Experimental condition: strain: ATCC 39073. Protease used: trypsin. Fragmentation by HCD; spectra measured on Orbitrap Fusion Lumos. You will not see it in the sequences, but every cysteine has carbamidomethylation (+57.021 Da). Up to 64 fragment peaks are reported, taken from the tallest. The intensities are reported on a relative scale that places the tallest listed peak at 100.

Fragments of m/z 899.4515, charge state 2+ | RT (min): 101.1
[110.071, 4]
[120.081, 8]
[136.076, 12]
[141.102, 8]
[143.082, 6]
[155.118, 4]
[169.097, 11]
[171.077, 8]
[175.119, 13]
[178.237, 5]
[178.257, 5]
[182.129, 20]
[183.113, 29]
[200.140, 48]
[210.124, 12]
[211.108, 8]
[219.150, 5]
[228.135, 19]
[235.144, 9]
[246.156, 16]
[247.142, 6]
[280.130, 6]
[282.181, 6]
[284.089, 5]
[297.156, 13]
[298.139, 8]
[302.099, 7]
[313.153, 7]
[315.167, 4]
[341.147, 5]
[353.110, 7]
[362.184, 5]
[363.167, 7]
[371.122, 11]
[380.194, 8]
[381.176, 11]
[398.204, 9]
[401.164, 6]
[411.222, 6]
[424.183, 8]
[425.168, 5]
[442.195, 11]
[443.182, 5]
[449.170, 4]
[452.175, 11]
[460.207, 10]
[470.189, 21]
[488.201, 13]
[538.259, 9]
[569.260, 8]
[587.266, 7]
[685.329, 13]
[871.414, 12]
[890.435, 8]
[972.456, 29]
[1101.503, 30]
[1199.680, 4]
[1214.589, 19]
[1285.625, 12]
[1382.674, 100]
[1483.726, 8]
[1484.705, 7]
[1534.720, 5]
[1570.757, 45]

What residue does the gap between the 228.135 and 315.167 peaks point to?
The match is serine (S): gap 87.032, residue mass 87.032.

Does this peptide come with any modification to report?
No.

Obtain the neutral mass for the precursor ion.
Result 1796.888 Da; calc: (m/z − 1.00728) × 2.

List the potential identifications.
QVSTPALETWFYEAR (90%)

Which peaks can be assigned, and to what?
m/z 120.081: immonium F
m/z 136.076: immonium Y
m/z 141.102: internal PA-28
m/z 169.097: internal PA
m/z 175.119: y1
m/z 200.140: a2
m/z 210.124: b2-18
m/z 211.108: b2-17
m/z 228.135: b2
m/z 246.156: y2
m/z 282.181: internal PAL
m/z 297.156: b3-18
m/z 298.139: b3-17
m/z 315.167: b3
m/z 398.204: b4-18
m/z 411.222: internal PALE
m/z 538.259: y4
m/z 685.329: y5
m/z 871.414: y6
m/z 890.435: precursor-18^2
m/z 972.456: y7
m/z 1101.503: y8
m/z 1214.589: y9
m/z 1285.625: y10
m/z 1382.674: y11
m/z 1483.726: y12
m/z 1534.720: b13-18
m/z 1570.757: y13

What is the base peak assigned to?
Identity of m/z 1382.674: y11 - the last 11 residues (PALETWFYEAR), charge 1+.

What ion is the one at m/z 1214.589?
The annotation at m/z 1214.589 is y9, which stands for the last 9 residues (LETWFYEAR), charge 1+.

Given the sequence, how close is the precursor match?
The calculated m/z comes out at 899.4440, for an error of +8.4 ppm.

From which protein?
Chromosomal replication initiator protein DnaA (dnaA, Q2RMJ7), residues 20 to 34 (shared; other genes: 1).